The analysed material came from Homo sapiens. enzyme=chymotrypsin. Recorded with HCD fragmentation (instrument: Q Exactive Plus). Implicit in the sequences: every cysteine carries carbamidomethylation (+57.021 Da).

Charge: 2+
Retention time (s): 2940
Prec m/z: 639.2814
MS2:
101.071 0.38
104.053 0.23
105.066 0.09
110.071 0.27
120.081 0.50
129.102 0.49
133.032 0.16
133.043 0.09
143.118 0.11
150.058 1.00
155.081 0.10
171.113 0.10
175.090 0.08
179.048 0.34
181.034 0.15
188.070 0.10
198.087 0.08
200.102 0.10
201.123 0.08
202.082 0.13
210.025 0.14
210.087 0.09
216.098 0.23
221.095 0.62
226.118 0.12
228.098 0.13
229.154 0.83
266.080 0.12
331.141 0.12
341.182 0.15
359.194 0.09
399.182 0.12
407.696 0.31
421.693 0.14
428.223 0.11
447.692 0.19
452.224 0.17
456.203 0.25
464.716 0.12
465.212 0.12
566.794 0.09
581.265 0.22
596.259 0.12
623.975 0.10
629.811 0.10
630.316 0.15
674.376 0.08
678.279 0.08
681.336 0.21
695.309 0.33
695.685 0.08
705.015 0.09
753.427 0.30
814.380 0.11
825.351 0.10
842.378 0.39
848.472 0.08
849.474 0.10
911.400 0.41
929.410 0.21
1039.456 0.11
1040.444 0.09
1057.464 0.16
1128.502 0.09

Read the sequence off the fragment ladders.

Charge 2+ and m/z 639.2814 put the neutral mass of the precursor at 1276.548 Da.

Here is the b series, read from the N-terminus and starting from a proton (1.007):
b2 202.082: +201.075 = tentatively N + S, order unknown
b4 452.224: +250.142 = tentatively H + L/I, order unknown
b5 581.265: +129.041 = E
b6 695.309: +114.044 = N
b7 842.378: +147.069 = F
b8 929.410: +87.032 = S
b9 1057.464: +128.054 = Q
b10 1128.502: +71.038 = A
Spacing between the final b ion and MH+ minus water: 131.04 = M

Combined: [gap 201.075][gap 250.142]ENFSQAM. These steps give only the mass of each gap.

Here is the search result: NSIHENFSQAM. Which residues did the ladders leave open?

201.075 Da is NS, whose residues add up to 201.075.
250.142 Da is IH, whose residues add up to 250.143.
The whole peptide comes to 1276.551 Da, against 1276.548 measured.

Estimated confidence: 0.99
Matched peaks: 150.058 [y_1], 221.095 [y_2], 120.081 [Imm-F], 911.400 [b_8-H2O], 842.378 [b_7], 101.071 [Imm-Q], 695.309 [b_6], 110.071 [Imm-H], 456.203 [b_8-H2O++], 216.098 [internal SQ], 104.053 [Imm-M], 581.265 [b_5], 929.410 [b_8], 452.224 [b_4], 1057.464 [b_9], 421.693 [b_7++], 202.082 [b_2], 331.141 [y_3-H2O], 465.212 [b_8++], 1039.456 [b_9-H2O], 814.380 [a_7], 200.102 [internal QA], 825.351 [b_7-NH3], 1040.444 [b_9-NH3], 1128.502 [b_10], 201.123 [internal SI], 678.279 [b_6-NH3], 198.087 [internal SQ-H2O]